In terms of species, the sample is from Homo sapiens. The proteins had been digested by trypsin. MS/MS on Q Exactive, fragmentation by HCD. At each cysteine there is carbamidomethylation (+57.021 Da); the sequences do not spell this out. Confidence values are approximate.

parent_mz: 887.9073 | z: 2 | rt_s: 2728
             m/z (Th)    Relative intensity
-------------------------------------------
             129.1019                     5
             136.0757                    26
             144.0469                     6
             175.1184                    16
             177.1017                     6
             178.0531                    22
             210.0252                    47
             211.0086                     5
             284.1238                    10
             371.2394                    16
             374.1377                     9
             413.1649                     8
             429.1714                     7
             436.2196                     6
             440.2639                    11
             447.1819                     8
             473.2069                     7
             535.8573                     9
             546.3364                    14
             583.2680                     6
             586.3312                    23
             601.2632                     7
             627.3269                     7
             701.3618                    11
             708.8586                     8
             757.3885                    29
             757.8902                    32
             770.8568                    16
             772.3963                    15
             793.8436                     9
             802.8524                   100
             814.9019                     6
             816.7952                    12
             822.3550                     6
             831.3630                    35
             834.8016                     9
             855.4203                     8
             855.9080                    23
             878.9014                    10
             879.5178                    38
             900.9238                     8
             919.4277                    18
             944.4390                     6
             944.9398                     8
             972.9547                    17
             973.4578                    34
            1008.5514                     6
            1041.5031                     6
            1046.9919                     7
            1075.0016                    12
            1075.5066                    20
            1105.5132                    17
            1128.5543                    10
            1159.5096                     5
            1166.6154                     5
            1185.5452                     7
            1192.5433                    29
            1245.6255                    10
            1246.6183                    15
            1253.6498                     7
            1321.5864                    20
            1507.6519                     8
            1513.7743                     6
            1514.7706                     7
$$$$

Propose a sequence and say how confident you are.
LGPGEESWM[+15.9949]ADGGTPVR
Confidence in the match: confident

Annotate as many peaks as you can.
y1 = 175.1184 | int. PGE = 284.1238 | y3 = 371.2394 | int. PGEE = 413.1649 | b5-H2O = 436.2196 | b6 = 583.2680 | y6 = 586.3312 | y7 = 701.3618 | y15-CH4SO^2 = 770.8568 | y8 = 772.3963 | y15-H2O^2 = 793.8436 | y15^2 = 802.8524 | y16-H2O^2 = 822.3550 | y16^2 = 831.3630 | prec-CH4SO^2 = 855.9080 | prec-H2O^2 = 878.9014 | y9 = 919.4277 | y10 = 1105.5132 | y11 = 1192.5433 | y12 = 1321.5864 | y14 = 1507.6519